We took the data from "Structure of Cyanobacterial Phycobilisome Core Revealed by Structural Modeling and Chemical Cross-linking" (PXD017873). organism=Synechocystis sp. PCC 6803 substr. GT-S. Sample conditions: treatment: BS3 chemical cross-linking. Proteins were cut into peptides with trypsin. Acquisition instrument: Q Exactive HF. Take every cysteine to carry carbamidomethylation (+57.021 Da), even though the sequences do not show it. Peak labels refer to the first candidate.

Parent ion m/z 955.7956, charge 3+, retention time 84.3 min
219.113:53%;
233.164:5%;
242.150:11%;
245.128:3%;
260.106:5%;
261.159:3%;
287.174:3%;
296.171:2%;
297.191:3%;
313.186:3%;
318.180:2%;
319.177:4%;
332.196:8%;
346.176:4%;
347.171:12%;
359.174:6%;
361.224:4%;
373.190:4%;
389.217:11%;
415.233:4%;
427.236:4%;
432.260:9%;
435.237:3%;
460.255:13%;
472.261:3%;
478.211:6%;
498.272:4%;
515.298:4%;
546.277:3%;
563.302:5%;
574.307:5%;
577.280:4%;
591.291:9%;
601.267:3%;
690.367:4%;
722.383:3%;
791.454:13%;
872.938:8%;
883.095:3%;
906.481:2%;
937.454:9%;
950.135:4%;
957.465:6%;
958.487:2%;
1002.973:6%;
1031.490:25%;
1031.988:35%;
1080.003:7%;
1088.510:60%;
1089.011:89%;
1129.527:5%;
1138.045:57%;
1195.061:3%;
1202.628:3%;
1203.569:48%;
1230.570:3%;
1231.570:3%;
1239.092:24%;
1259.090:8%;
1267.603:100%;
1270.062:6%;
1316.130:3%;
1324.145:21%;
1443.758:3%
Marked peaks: 219.113 -> b2; 233.164 -> int FI-CO; 242.150 -> int LQ; 260.106 -> int GAM; 261.159 -> int FI; 296.171 -> y4²⁺; 318.180 -> int FIG; 332.196 -> b3; 359.174 -> int GAMV; 361.224 -> a4; 373.190 -> int IGAM; 389.217 -> b4; 432.260 -> a5; 460.255 -> b5; 563.302 -> a6; 574.307 -> y4-NH3; 591.291 -> b6; 690.367 -> b7; 791.454 -> y6; 872.938 -> y14²⁺; 883.095 -> y23³⁺; 906.481 -> y7; 937.454 -> y15²⁺; 950.135 -> p-NH3³⁺; 1002.973 -> y16²⁺; 1031.490 -> y17²⁺; 1031.988 -> y17²⁺+i; 1080.003 -> y18-NH3²⁺; 1088.510 -> y18²⁺; 1089.011 -> y18²⁺+i; 1129.527 -> y19-NH3²⁺; 1138.045 -> y19²⁺; 1195.061 -> y20-NH3²⁺; 1203.569 -> y20²⁺; 1230.570 -> y21-NH3²⁺; 1239.092 -> y21²⁺; 1259.090 -> y22-NH3²⁺; 1267.603 -> y22²⁺; 1324.145 -> y23²⁺
Assignment: AFIGAMVNGMEYLQTFGEDTVPYRR
Posterior probability: 0.99
Mods: none | Calculated monoisotopic mass: 2864.3626 Da | Error: +0.8 ppm | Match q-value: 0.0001 | Protein match: Phycobiliprotein ApcE (apcE, Q55544) | Position in protein: 833-857 | Taxon: Synechocystis sp.